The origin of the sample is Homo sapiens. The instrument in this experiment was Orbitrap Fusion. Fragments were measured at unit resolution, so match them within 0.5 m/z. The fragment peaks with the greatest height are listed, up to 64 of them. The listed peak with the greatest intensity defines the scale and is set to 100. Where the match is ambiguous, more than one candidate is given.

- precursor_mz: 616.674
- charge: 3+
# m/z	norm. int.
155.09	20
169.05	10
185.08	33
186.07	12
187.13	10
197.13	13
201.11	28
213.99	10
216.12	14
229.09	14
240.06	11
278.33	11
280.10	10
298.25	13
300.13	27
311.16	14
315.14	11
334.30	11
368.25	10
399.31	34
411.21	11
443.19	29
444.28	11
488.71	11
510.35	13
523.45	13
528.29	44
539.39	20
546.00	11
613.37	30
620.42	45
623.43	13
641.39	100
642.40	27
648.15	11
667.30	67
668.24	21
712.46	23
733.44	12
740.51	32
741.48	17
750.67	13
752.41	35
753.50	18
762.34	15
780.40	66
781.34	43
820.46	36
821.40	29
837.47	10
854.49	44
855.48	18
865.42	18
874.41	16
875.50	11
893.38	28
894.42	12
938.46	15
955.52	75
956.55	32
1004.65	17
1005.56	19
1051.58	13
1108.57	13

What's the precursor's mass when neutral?
1847.000 Da, where the mass equals 3 times (m/z − 1.00728).

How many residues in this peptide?
15 residues.

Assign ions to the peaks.
  185.08 y1 +R[Label:13C(6)15N(4)]
  298.25 y2 +L
  399.31 y3 +T
  528.29 y4 +E
  641.39 y5 +L
  740.51 y6 +V
  854.49 y7 +N
  955.52 y8 +T
  667.30 b5
  334.30 b5++
  780.40 b6 +L
  893.38 b7 +L
  1108.57 b9 +TN
  837.47 y7-NH3
  1051.58 y9-NH3
  762.34 b6-H2O
  488.71 b8-H2O++
  546.00 b9-H2O++
  752.41 a6
  642.40 y5 isotope
  668.24 b5 isotope
  741.48 y6 isotope
  781.34 b6 isotope
  855.48 y7 isotope
  894.42 b7 isotope
  956.55 y8 isotope

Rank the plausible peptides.
QR[Label:13C(6)15N(4)]DEQLLTNVLETLR[Label:13C(6)15N(4)] (confidence 99%)

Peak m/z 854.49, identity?
m/z 854.49 = y7; the last 7 residues (NVLETLR), charge 1+.

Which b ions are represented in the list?
b5, b6, b7 and b9.

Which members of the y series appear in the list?
y1, y2, y3, y4, y5, y6, y7 and y8.

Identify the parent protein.
Cleavage and polyadenylation specificity factor subunit 2 (CPSF2, Q9P2I0), residues 214 to 228.